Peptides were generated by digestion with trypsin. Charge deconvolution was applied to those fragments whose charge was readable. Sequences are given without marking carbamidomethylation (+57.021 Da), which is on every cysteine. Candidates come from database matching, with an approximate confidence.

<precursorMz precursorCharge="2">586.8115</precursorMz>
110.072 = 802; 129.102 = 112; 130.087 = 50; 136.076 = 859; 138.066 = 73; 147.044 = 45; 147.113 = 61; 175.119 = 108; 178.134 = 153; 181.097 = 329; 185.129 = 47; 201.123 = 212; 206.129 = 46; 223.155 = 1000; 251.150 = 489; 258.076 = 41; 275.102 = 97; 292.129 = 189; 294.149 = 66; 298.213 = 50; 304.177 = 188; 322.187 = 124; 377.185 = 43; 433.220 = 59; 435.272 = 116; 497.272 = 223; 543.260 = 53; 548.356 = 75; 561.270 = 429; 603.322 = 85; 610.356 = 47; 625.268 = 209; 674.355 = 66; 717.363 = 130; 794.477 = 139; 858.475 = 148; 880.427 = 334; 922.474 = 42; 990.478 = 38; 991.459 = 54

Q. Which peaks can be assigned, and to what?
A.
y1: 147.113
y2: 294.149
y5: 625.268
y8: 922.474
b2: 251.150
b3: 322.187
b4: 435.272
b5: 548.356
y1-H2O: 129.102
y1-NH3: 130.087
y3-CH4SO: 377.185
y5-CH4SO: 561.270
y6-CH4SO: 674.355
y8-CH4SO: 858.475
b3-H2O: 304.177
a2: 223.155
internal-IA: 185.129
internal-IAI: 298.213
imm. H: 110.072

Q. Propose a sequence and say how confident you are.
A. HIAIIPSM[Oxidation]M[Oxidation]K
Estimated probability: 99%

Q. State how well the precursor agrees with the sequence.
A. Theoretical m/z 586.8119; mass error -0.8 ppm.

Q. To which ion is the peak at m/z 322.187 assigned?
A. At m/z 322.187: b3, corresponding to the first 3 residues (HIA), charge 1+.

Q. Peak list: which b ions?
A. b2, b3, b4 and b5.